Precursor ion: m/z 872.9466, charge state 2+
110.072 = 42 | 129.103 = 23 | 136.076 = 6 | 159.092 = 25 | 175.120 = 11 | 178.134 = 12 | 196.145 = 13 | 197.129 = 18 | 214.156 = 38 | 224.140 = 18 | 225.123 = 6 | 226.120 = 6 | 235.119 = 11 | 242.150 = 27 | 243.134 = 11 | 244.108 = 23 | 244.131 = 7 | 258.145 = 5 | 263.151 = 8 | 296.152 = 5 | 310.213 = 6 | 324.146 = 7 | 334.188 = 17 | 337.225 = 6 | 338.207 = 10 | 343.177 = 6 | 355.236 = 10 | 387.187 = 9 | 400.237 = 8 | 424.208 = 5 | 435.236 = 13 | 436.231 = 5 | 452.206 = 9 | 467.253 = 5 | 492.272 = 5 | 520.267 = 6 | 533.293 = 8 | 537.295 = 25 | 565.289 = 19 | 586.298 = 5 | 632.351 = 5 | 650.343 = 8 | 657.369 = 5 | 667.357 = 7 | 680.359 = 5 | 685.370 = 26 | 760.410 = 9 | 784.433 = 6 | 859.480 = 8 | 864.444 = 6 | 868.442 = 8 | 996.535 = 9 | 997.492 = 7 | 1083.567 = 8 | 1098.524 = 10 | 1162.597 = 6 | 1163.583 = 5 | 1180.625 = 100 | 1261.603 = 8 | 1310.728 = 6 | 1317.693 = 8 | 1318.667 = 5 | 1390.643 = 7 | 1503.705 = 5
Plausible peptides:
1. IGAWHPSHVQWTVAR | near certain, 99%
Monoisotopic mass: 1743.8958 Da
Mass error: -9.8 ppm
Explained intensity: 51%
Protein: Large ribosomal subunit protein uL3 (rpl-3, P59671)
Protein's organism: Neurospora crassa
Fragment matches: 175.120: y1, 632.351: y5, 760.410: y6, 859.480: y7, 996.535: y8, 1083.567: y9, 1180.625: y10, 1317.693: y11, 242.150: b3, 565.289: b5, 650.343: y11-H2O(2+), 224.140: b3-H2O, 214.156: a3, 537.295: a5, 864.444: parent-NH3(2+), 235.119: internal HP, 296.152: internal WH-CO, 324.146: internal WH, 452.206: internal GAWH, 110.072: imm H, 159.092: imm W

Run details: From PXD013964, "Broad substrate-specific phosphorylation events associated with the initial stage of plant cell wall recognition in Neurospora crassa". The biological source of the sample is Neurospora crassa. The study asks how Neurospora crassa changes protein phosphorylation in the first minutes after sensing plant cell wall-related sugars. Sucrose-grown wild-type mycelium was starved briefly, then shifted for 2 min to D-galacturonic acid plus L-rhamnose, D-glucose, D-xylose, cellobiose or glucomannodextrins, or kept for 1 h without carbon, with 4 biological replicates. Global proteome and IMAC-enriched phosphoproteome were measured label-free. Conditions of this sample: strain: FGSC 2489; genotype: wild type; medium: Vogel's salts, pre-grown on 2% sucrose; treatment: D-xylose; dose: 2 mM; time: 2 minute. Digest: trypsin. These spectra were measured on Q Exactive.